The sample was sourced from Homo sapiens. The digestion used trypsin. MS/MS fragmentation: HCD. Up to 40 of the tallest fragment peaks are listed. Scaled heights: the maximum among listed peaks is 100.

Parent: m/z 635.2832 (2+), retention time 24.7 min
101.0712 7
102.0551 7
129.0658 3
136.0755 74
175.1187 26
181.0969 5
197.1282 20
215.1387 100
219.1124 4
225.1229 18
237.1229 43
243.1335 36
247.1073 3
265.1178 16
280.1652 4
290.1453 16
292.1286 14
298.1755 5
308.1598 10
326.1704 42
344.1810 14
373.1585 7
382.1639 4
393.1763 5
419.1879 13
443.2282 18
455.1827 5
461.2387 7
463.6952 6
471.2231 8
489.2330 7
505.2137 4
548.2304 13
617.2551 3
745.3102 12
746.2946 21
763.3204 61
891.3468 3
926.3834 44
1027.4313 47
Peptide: ELTYQSEEDR (confidence 99%)
PTMs: none
Mass error: -0.2 ppm
Bond coverage: 7 of 9
From protein: Myosin-3 (MYH3, P11055)
Residues: 1850-1859
Residues whose order the peaks leave open: E1-L2, Q5-S6
Marked peaks: 101.0712 (imm Q) | 102.0551 (a1) | 136.0755 (imm Y) | 175.1187 (y1) | 215.1387 (a2) | 225.1229 (b2-H2O) | 237.1229 (TY-CO internal) | 243.1335 (b2) | 247.1073 (TY-H2O internal) | 265.1178 (TY internal) | 290.1453 (y2) | 292.1286 (YQ internal) | 326.1704 (b3-H2O) | 344.1810 (b3) | 373.1585 (y6-H2O++) | 382.1639 (y6++) | 393.1763 (TYQ internal) | 419.1879 (y3) | 455.1827 (y7-NH3++) | 463.6952 (y7++) | 489.2330 (b4-H2O) | 505.2137 (y8-H2O++) | 548.2304 (y4) | 617.2551 (y5-H2O) | 745.3102 (y6-H2O) | 746.2946 (y6-NH3) | 763.3204 (y6) | 926.3834 (y7) | 1027.4313 (y8)